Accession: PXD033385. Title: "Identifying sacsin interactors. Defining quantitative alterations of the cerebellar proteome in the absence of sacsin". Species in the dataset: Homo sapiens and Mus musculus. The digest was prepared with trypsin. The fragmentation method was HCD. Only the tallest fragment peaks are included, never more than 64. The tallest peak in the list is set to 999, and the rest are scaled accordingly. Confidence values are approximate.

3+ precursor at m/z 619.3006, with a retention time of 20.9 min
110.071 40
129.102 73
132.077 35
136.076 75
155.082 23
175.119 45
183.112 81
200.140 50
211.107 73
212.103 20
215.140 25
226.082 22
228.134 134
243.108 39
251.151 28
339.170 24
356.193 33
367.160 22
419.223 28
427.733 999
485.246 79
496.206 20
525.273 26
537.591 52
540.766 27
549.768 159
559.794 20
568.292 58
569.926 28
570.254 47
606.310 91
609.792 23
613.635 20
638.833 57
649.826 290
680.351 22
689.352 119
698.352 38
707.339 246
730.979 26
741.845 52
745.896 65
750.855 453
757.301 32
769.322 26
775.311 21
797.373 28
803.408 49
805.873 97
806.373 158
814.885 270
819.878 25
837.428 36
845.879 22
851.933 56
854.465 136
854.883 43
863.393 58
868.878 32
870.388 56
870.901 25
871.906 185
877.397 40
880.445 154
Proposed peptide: LNQSDSIEDPNSPAGRR (0.99)
Molecular formula: C74H122N26O30 | Precursor mass error: -1.1 ppm | Intensity explained: 71% | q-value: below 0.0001
Peak annotations:
m/z 175.119: y1
m/z 200.140: a2
m/z 211.107: b2-NH3
m/z 212.103: int(PN)
m/z 228.134: b2
m/z 243.108: int(NQ)
m/z 339.170: b3-NH3
m/z 356.193: b3
m/z 419.223: y8-NH3^2
m/z 427.733: y8^2
m/z 485.246: y9^2
m/z 540.766: y10-H2O^2
m/z 549.768: y10^2
m/z 606.310: y11^2
m/z 649.826: y12^2
m/z 707.339: y13^2
m/z 741.845: y14-H2O^2
m/z 750.855: y14^2
m/z 805.873: y15-H2O^2
m/z 806.373: y15-NH3^2
m/z 814.885: y15^2
m/z 837.428: y8-NH3
m/z 854.465: y8
m/z 863.393: y16-NH3^2
m/z 870.388: b8-NH3
m/z 871.906: y16^2